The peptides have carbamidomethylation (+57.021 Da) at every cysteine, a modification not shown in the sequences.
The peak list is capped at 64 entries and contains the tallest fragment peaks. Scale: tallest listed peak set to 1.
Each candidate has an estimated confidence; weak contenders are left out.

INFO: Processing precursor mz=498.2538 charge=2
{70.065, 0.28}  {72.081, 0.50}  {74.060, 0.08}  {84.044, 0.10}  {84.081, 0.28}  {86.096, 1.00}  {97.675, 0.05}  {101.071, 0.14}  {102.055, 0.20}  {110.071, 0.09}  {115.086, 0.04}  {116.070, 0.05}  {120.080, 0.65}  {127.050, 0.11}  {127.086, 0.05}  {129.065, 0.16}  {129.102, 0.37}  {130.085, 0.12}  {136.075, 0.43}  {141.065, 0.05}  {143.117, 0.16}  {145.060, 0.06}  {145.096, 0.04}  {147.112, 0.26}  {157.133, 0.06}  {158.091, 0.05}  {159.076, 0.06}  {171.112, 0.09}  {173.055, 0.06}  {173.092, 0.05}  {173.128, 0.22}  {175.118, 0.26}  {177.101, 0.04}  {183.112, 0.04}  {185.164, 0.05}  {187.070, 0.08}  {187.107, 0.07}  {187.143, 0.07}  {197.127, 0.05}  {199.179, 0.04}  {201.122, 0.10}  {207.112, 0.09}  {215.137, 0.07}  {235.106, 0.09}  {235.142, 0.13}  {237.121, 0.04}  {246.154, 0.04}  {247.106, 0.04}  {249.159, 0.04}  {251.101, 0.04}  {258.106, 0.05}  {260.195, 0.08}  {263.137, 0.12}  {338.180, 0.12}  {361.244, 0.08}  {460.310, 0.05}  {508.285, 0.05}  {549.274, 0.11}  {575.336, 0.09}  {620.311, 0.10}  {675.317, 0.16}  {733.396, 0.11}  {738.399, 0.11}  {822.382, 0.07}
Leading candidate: AGQ[+0.9840]YDVTLK
P(correct): 95%
Modified residues: deamidation on Q3 | Formula: C44H70N10O16 | Share of listed intensity explained: 44% | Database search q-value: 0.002 | Neutral mass: 994.493 Da
Assigned peaks: 86.096 (imm(L/I)) | 72.081 (imm(V)) | 136.075 (imm(Y)) | 129.102 (y1-18) | 84.081 (imm(K-17)) | 147.112 (y1) | 129.065 (b2) | 101.071 (a2) | 130.085 (y1-17) | 738.399 (y6) | 575.336 (y5) | 74.060 (imm(T)) | 260.195 (y2) | 361.244 (y3) | 460.310 (y4) | 258.106 (b3)

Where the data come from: The proteins underwent trypsin digestion. Mass spectrometer: Q Exactive Plus. Fragmentation method: HCD.